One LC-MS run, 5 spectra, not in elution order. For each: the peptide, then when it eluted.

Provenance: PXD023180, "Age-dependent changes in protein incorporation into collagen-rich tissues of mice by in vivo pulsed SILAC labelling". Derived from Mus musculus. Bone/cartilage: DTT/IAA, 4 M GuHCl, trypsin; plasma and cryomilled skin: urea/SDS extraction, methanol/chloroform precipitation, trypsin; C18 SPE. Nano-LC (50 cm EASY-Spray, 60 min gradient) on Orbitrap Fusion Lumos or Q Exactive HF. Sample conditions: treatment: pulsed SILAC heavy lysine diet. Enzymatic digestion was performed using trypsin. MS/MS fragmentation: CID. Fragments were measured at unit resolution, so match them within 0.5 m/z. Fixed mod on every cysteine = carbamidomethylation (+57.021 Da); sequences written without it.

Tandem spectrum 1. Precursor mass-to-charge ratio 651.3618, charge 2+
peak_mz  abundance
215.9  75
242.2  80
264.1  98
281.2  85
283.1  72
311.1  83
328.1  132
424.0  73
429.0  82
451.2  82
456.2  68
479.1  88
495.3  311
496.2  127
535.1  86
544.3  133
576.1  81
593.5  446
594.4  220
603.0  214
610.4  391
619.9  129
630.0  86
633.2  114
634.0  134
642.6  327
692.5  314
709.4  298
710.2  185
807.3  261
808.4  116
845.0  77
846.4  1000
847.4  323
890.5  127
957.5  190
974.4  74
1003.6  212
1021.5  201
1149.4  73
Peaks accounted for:
846.4: y7+
610.4: y5+
642.6: parent-H2O++
847.4: y7+ iso1
692.5: b6+
495.3: y4+
709.4: y6+
807.3: b7+
1003.6: b9-H2O+
1021.5: b9+
957.5: y8-NH3+
544.3: y9++
328.1: b3+
496.2: y4+ iso1
808.4: b7+ iso1
264.1: y2-NH3+
281.2: y2+
974.4: y8+
424.0: y7++
1149.4: b10+
456.2: b4+
Leading candidate: DVLQHVDTIQK(+6)
Match confidence: 99%
Elution time: 35.3 minutes

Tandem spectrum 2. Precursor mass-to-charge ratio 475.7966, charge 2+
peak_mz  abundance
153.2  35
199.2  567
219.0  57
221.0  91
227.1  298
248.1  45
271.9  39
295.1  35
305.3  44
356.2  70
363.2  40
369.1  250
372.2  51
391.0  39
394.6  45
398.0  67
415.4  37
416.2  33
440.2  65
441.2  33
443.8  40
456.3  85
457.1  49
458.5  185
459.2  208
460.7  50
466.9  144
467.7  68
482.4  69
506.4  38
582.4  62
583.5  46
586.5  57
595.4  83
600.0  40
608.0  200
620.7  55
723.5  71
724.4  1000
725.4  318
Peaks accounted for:
724.4: y6+
199.2: a2+
725.4: y6+ iso1
227.1: b2+
369.1: y3+
466.9: parent-H2O++
595.4: y5+
356.2: b3+
482.4: y4+
582.4: b5+
153.2: y1+
Leading candidate: LIEILSEK(+6)
Match confidence: 99%
Elution time: 45.9 minutes

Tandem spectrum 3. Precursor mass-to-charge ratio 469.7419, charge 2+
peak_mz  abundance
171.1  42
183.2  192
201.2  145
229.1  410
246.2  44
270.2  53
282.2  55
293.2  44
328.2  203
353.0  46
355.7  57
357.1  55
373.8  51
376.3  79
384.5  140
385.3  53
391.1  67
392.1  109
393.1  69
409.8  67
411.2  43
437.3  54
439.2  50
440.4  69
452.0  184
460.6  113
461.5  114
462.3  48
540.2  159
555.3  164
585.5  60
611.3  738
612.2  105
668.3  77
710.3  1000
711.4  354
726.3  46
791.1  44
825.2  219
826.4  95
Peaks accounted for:
710.3: y6+
611.3: y5+
229.1: b2+
711.4: y6+ iso1
328.2: b3+
540.2: y4+
201.2: a2+
460.6: parent-H2O++
612.2: y5+ iso1
355.7: y6++
282.2: y2+
411.2: y3+
Leading candidate: IDVAEEEK(+6)
Match confidence: 99%
Elution time: 26.5 minutes

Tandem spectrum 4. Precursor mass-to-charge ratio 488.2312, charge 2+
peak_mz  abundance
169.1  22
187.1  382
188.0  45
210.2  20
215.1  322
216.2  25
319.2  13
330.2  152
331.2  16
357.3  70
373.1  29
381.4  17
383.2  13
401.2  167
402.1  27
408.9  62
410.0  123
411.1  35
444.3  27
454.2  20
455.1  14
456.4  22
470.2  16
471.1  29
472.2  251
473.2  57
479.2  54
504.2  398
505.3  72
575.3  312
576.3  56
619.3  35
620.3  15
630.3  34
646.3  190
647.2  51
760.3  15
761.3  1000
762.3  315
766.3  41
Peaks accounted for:
761.3: y7+
504.2: y4+
187.1: a2+
215.1: b2+
762.3: y7+ iso1
575.3: y5+
472.2: b5+
646.3: y6+
401.2: b4+
330.2: b3+
505.3: y4+ iso1
357.3: y3+
473.2: b5+ iso1
576.3: y5+ iso1
479.2: parent-H2O++
647.2: y6+ iso1
766.3: b7+
619.3: b6+
373.1: a4+
444.3: a5+
402.1: b4+ iso1
454.2: b5-H2O+
210.2: y2+
620.3: b6+ iso1
Leading candidate: DVDAAFM(ox)GK(+6)
Match confidence: 99%
Elution time: 33.6 minutes

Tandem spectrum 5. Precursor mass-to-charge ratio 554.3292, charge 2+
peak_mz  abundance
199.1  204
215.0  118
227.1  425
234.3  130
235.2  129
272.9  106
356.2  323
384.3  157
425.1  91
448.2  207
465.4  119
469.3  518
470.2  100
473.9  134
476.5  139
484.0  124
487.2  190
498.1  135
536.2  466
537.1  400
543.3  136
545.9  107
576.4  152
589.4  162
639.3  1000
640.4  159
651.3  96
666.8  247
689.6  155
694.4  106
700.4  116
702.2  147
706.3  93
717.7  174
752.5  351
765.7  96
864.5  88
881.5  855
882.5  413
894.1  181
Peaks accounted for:
639.3: y5+
881.5: y7+
469.3: b4+
227.1: b2+
882.5: y7+ iso1
752.5: y6+
356.2: b3+
199.1: a2+
640.4: y5+ iso1
470.2: b4+ iso1
864.5: y7-NH3+
Leading candidate: IIELPFQNK(+6)
Match confidence: 99%
Elution time: 51.2 minutes